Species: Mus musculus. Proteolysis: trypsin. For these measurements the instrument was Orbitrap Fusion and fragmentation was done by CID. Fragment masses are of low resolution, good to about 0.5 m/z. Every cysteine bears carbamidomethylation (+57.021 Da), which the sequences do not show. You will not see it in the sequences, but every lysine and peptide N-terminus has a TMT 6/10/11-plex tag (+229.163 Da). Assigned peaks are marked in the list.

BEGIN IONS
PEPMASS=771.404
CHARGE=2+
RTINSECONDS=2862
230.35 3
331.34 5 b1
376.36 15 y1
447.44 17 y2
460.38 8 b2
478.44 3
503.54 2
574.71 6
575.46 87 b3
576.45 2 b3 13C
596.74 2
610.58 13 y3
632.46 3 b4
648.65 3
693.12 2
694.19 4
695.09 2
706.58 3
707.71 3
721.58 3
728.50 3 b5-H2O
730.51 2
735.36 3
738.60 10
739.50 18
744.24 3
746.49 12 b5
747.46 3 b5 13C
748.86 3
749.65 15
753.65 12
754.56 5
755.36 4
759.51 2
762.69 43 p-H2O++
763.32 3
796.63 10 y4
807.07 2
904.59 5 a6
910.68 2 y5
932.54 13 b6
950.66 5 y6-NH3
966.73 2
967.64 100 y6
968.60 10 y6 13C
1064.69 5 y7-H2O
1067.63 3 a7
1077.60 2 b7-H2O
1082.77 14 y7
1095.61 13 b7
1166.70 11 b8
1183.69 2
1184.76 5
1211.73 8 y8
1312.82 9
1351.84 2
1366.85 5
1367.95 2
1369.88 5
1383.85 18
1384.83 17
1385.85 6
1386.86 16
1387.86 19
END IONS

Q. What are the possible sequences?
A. TEDGNWYAK
Reliability: almost certain, 99%

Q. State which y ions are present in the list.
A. y1, y2, y3, y4, y5, y6, y7 and y8.

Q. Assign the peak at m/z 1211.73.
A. You are looking at y8 at m/z 1211.73, which corresponds to the last 8 residues (EDGNWYAK), charge 1+.

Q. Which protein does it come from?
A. Schlafen family member 5 (Slfn5, Q8CBA2), residues 650 to 658; it is shared, with other genes numbering 2.